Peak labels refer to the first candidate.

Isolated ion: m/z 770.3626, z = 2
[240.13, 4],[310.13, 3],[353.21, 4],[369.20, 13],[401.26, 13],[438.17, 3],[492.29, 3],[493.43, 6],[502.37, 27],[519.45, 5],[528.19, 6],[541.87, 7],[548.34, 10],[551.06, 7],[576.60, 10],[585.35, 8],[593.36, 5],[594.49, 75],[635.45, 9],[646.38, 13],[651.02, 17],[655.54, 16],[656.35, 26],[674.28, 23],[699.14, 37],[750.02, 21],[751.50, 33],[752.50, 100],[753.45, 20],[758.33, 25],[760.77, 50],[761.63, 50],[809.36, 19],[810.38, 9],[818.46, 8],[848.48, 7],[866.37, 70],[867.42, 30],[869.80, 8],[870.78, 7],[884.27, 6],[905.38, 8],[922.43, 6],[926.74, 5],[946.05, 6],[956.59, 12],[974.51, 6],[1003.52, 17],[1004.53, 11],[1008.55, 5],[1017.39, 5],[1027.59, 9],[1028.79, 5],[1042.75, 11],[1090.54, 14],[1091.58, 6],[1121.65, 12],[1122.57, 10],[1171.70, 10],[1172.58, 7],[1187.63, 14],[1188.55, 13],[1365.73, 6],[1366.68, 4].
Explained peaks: 401.26 = y3, 548.34 = y4, 635.45 = y5, 809.36 = y7, 866.37 = y8, 1003.52 = y9, 502.37 = y9++, 1090.54 = y10, 1187.63 = y11, 594.49 = y11++, 651.02 = y12++, 240.13 = b2, 353.21 = b3, 674.28 = b6, 818.46 = b8, 905.38 = b9, 1365.73 = b13, 848.48 = y8-H2O, 585.35 = y11-H2O++, 519.45 = b5-H2O, 656.35 = b6-H2O, 974.51 = b10-H2O, 1121.65 = b11-H2O, 646.38 = a6, 810.38 = y7 13C, 867.42 = y8 13C, 1004.53 = y9 13C, 1091.58 = y10 13C, 1188.55 = y11 13C, 1366.68 = b13 13C
Assignment: [Gln->pyro-Glu]-QQLPSHGSSSFPER
ID confidence: secure
Other candidates: n/a
PTMs: cyclisation to pyroglutamate on the N-terminus | Theoretical neutral mass: 1538.7114 Da | Mass error: -0.5 ppm | Explained intensity: 48% | Bonds covered: 11 of 13

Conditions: Taxon: Arabidopsis thaliana. enzyme=trypsin. The instrument was LTQ Orbitrap Velos. Fragments were measured at unit resolution, so match them within 0.5 m/z.